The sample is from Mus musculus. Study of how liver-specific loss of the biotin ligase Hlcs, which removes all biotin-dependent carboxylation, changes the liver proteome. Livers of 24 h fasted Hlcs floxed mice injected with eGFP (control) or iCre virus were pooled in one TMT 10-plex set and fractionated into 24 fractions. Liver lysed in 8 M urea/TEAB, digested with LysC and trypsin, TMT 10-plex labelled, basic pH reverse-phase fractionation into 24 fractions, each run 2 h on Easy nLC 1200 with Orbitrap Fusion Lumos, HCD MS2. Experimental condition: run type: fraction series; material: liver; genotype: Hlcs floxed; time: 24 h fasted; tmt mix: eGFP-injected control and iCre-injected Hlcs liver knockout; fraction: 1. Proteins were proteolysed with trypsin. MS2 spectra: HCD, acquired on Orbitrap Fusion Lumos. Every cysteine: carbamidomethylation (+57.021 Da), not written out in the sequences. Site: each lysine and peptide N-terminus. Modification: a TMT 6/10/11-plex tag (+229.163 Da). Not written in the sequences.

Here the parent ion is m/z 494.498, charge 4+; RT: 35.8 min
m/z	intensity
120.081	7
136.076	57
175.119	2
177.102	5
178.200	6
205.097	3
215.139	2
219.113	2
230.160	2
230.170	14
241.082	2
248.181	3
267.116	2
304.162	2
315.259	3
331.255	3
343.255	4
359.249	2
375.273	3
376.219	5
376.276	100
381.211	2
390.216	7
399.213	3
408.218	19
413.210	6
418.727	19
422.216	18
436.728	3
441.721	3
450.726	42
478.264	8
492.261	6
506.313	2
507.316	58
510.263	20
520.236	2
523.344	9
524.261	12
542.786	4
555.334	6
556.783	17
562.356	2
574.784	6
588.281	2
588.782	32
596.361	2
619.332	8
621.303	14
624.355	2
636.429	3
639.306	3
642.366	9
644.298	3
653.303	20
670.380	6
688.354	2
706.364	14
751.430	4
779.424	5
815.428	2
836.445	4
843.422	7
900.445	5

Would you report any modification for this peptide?
Yes, the peptide carries oxidation on M2.

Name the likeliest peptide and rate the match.
LM[Oxidation]ESHGFEEYMK
Confidence in the match: 99%

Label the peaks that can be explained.
376.276 y1, 507.316 y2, 136.076 imm(Y), 450.726 b6 2+, 588.782 b8 2+, 653.303 b9 2+, 422.216 b5 2+, 230.170 intact tag, 706.364 b4, 524.261 b7 2+, 642.366 b4-CH4SO, 619.332 b3, 843.422 b5, 120.081 imm(F), 670.380 y3, 555.334 b3-CH4SO, 413.210 b5-H2O 2+, 177.102 internal-GF-CO, 779.424 b5-CH4SO, 900.445 b6, 836.445 b6-CH4SO, 343.255 b1, 441.721 b6-H2O 2+, 644.298 b9-H2O 2+, 315.259 a1, 205.097 internal-GF, 688.354 b4-H2O, 815.428 a5, 359.249 y1-NH3

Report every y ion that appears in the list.
y1, y2 and y3.

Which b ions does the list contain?
b1, b3, b4, b5, b6, b7, b8 and b9.

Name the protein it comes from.
Fatty acid-binding protein 5 (Fabp5, Q05816), residues 13 to 24.